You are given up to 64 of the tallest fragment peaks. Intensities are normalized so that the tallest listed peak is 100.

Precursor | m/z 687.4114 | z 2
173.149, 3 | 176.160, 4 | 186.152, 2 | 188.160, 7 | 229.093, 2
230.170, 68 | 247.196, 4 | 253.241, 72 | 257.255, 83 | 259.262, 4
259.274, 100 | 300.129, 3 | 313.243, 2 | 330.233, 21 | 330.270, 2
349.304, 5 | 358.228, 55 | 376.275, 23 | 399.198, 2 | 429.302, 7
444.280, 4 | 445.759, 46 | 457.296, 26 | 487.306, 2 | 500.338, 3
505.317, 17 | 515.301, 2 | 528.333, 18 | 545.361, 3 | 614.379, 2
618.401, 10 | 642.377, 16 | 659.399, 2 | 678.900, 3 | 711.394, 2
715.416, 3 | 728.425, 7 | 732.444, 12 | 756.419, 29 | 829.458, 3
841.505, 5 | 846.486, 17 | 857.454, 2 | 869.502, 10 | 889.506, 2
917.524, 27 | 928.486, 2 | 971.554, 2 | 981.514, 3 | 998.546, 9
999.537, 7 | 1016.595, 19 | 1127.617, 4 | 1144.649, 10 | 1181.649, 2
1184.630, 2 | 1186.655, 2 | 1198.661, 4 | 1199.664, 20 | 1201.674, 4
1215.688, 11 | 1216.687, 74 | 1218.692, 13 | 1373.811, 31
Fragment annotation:
376.28  y1 +K(+229.16)
505.32  y2 +E
618.40  y3 +I
732.44  y4 +N
846.49  y5 +N
917.52  y6 +A
1016.60  y7 +V
358.23  b1 +(+229.16)-Q
457.30  b2 +V
528.33  b3 +A
642.38  b4 +N
756.42  b5 +N
869.50  b6 +I
998.55  b7 +E
487.31  y2-H2O
715.42  y4-NH3
829.46  y5-NH3
981.51  b7-NH3
330.23  a1
429.30  a2
500.34  a3
614.38  a4
728.43  a5
841.51  a6
678.90  precursor-NH3++
1373.81  precursor
300.13  int. ANN
399.20  int. VANN
230.17  tag ion
Top hit: (+229.16)-QVANNIEK(+229.16)
Estimated probability: 0.99
Modifications: a TMT 6/10/11-plex tag on the N-terminus and a TMT 6/10/11-plex tag on K8 | Calculated monoisotopic mass: 1372.8080 Da | Error: +0.2 ppm | Matched intensity: 47% | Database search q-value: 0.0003 | Taxon: Mytilus galloprovincialis | Order taken from the database: none

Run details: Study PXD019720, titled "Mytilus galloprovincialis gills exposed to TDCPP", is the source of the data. The analysed material came from Mytilus galloprovincialis. Recorded for this sample: run type: fraction series; material: gills; mixed conditions: control, solvent control (acetone) and TDCPP 10 µg/L at 7 and 28 days; extract: high pH reversed-phase peptide fraction; fraction: fraction 4. The protease used was trypsin. Spectra were acquired on LTQ Orbitrap Elite.